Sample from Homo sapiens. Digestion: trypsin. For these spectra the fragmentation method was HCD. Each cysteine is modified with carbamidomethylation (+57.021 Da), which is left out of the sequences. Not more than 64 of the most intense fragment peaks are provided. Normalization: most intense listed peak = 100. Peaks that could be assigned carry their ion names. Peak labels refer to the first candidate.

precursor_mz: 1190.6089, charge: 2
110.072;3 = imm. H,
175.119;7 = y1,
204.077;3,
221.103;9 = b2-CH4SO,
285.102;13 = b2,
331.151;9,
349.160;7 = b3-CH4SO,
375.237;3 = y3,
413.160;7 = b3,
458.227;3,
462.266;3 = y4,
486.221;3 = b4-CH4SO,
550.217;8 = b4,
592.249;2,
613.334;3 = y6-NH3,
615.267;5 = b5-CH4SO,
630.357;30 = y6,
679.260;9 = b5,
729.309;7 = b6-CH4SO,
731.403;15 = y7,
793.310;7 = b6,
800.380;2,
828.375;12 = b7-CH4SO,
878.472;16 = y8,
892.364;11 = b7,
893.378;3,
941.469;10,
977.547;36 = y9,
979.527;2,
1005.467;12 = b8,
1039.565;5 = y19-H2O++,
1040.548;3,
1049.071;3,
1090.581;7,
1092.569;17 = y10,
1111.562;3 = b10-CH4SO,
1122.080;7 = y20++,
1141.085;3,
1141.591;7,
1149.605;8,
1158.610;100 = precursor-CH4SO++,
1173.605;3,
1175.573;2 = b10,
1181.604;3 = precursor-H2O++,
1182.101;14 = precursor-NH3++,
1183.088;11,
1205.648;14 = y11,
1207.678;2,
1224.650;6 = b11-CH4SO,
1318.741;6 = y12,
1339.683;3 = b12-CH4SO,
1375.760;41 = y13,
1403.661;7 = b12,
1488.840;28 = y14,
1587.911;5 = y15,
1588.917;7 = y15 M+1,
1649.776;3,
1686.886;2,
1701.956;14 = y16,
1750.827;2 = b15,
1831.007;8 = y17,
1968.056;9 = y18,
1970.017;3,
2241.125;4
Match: HM(+15.99)QHENVIGLLDVFTPASSLR, probability 0.99
Mods: oxidation on M2
Monoisotopic mass: 2379.2005 Da
Share of listed intensity explained: 85%
Backbone bonds with an ion: 18 of 20
Taxon: Homo sapiens